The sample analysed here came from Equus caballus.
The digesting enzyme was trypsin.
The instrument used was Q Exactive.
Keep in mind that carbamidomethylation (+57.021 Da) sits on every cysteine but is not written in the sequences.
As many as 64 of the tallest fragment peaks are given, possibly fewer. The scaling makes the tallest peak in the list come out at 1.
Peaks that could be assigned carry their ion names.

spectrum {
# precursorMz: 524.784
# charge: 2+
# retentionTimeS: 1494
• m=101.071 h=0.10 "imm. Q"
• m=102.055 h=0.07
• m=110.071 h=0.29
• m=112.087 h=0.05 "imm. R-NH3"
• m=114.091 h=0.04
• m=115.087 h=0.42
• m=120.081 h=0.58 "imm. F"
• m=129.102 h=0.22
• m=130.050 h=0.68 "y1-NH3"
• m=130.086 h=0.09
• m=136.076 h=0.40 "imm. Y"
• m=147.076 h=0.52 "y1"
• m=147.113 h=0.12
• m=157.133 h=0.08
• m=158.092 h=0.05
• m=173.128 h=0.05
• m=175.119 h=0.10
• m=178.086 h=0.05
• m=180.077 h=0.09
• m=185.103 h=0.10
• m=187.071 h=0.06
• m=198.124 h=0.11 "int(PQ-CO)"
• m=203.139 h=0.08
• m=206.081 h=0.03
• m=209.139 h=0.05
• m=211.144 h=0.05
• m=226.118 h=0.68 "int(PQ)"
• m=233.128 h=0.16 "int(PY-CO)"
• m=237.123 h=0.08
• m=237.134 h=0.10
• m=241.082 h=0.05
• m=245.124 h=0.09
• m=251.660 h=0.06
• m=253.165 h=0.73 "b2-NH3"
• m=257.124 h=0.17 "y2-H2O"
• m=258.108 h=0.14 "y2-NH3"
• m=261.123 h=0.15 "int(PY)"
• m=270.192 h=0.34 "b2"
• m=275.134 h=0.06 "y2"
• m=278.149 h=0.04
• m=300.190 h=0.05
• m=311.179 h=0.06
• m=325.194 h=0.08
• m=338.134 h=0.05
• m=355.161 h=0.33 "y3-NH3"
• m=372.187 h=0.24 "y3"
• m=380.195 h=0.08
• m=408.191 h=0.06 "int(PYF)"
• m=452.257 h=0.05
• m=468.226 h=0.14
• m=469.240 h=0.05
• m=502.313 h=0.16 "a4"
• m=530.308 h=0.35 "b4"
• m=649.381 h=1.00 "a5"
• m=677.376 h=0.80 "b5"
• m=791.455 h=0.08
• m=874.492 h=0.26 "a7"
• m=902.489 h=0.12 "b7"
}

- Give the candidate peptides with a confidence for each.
  IRPYFPQQ (99%)

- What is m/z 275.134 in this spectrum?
  The identity of the m/z 275.134 peak is y2: the last 2 residues (QQ), charge 1+.

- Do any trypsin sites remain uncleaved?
  No.